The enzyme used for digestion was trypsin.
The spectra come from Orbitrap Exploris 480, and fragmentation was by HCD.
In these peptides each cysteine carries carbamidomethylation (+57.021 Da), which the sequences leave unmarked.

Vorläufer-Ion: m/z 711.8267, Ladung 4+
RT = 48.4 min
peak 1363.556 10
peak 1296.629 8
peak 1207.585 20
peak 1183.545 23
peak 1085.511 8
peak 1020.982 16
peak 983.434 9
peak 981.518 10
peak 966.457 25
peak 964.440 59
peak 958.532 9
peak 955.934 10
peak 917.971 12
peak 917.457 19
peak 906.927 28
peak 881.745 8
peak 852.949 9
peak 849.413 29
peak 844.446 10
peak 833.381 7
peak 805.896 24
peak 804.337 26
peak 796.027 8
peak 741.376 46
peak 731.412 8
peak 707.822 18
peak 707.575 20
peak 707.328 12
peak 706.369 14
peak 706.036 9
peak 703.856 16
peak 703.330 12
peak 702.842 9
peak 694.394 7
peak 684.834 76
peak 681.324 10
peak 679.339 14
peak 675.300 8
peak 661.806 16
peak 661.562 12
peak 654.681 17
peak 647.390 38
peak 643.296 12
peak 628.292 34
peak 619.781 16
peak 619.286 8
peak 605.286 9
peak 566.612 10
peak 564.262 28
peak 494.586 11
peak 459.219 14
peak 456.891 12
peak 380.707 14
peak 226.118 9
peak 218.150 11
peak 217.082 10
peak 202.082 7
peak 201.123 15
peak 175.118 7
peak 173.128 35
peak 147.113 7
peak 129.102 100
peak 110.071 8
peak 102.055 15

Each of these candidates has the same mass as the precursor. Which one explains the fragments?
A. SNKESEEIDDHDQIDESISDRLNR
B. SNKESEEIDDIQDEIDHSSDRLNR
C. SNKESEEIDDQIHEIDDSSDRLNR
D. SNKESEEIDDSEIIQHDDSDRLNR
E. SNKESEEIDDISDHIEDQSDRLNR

Answer: D
Matched b and y ions per candidate: 15 for A, 15 for B, 16 for C, 23 for D and 15 for E.

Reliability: 99%
Ions assigned: 102.055 imm(E), 110.071 imm(H), 175.118 y1, 202.082 b2, 217.082 ES internal, 380.707 y6++, 456.891 y11+++, 459.219 b4, 494.586 y12+++, 564.262 y9++, 566.612 y14+++, 619.286 y10-H2O++, 619.781 y10-NH3++, 628.292 y10++, 643.296 y16+++, 661.562 y22++++, 675.300 b6, 684.834 y11++, 707.328 parent-H2O++++, 707.575 parent-NH3++++, 707.822 parent-NH3++++ 13C, 741.376 y12++, 796.027 y20+++, 804.337 b7, 805.896 y13++, 849.413 y14++, 881.745 y22+++, 906.927 y15++, 955.934 y16-NH3++, 964.440 y16++, 1020.982 y17++, 1085.511 y18++, 1363.556 b12